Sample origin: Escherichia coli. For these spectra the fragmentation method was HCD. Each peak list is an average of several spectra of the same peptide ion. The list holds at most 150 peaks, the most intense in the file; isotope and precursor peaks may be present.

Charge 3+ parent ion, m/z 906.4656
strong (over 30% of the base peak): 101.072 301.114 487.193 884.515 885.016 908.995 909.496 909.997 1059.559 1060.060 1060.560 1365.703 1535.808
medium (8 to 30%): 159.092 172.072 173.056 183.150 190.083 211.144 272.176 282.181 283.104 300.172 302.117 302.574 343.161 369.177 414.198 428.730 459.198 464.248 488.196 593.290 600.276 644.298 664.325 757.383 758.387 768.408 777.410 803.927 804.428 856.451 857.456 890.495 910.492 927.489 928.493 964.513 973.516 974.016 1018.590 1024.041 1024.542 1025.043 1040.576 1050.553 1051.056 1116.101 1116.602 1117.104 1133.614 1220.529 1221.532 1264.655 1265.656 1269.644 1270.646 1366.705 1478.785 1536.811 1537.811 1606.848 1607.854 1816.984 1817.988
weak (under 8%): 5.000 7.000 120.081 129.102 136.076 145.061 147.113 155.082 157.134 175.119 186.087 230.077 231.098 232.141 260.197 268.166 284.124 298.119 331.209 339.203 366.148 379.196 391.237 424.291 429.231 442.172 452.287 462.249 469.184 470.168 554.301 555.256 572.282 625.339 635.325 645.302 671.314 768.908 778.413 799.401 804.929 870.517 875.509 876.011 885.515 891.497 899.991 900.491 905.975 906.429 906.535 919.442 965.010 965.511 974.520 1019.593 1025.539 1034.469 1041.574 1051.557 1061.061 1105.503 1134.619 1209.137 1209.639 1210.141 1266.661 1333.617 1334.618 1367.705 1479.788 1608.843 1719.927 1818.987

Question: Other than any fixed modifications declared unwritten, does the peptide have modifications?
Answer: Modifications to report: none.

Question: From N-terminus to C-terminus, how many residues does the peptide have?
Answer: 25 residues.

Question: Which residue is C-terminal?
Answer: Arginine, i.e. R.

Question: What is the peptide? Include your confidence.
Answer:
1. DGQWIATEPLAGLTMDKIIAMMVGR - very high

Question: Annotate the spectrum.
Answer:
y1	175.119
y2	232.141
y3	331.209
y4	462.249
y5	593.290
y6	664.325
y7	777.410
y8	890.495
y9	1018.590
y10	1133.614
y11	1264.655
y12	1365.703
y13	1478.785
y14	1535.808
y14(2+)	768.408
y15	1606.848
y15(2+)	803.927
y16	1719.927
y17	1816.984
y17(2+)	908.995
y18(2+)	973.516
y19(2+)	1024.041
y20(2+)	1059.559
y21(2+)	1116.101
y22(2+)	1209.137
b2	173.056
b3	301.114
b4	487.193
b5	600.276
b6	671.314
y17-H2O(2+)	899.991
y18-H2O(2+)	964.513
y20-H2O(2+)	1050.553
b3-H2O	283.104
b4-H2O	469.184
b4-NH3	470.168
a2	145.061
a4	459.198
a5	572.282
internal PL-CO	183.150
internal GQ	186.087
internal PL	211.144
internal TE	231.098
internal WI-CO	272.176
internal PLA	282.181
internal WI	300.172
internal PLAG	339.203
internal PLAGL	452.287
imm Q	101.072
imm W	159.092
b3 M+1	302.117
b4 M+1	488.196
y14(2+) M+1	768.908
y7 M+1	778.413
y15(2+) M+1	804.428
y15(2+) M+2	804.929
y8 M+1	891.497
y17-H2O(2+) M+1	900.491
y17(2+) M+1	909.496
y17(2+) M+2	909.997
y17(2+) M+3	910.492
y18-H2O(2+) M+1	965.010
y18-H2O(2+) M+2	965.511
y18(2+) M+1	974.016
y18(2+) M+2	974.520
y9 M+1	1019.593
y19(2+) M+1	1024.542
y19(2+) M+2	1025.043
y19(2+) M+3	1025.539
y20-H2O(2+) M+1	1051.056
y20-H2O(2+) M+2	1051.557
y20(2+) M+1	1060.060
y20(2+) M+2	1060.560
y20(2+) M+3	1061.061
y21(2+) M+1	1116.602
y21(2+) M+2	1117.104
y10 M+1	1134.619
y22(2+) M+1	1209.639
y22(2+) M+2	1210.141
y11 M+1	1265.656
y11 M+2	1266.661
y12 M+1	1366.705
y12 M+2	1367.705
y13 M+1	1479.788
y14 M+1	1536.811
y14 M+2	1537.811
y15 M+1	1607.854
y15 M+2	1608.843
y17 M+1	1817.988
y17 M+2	1818.987

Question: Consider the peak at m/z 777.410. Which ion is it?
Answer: The signal at m/z 777.410 corresponds to y7, namely the last 7 residues (IAMMVGR), charge 1+.

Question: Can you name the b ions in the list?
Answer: b2, b3, b4, b5 and b6.

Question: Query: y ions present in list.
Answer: y1, y2, y3, y4, y5, y6, y7, y8, y9, y10, y11, y12, y13, y14, y15, y16, y17, y18, y19, y20, y21 and y22.

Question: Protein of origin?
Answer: Galactose/methyl galactoside import ATP-binding protein MglA (mglA, P0AAG8), residues 224 to 248.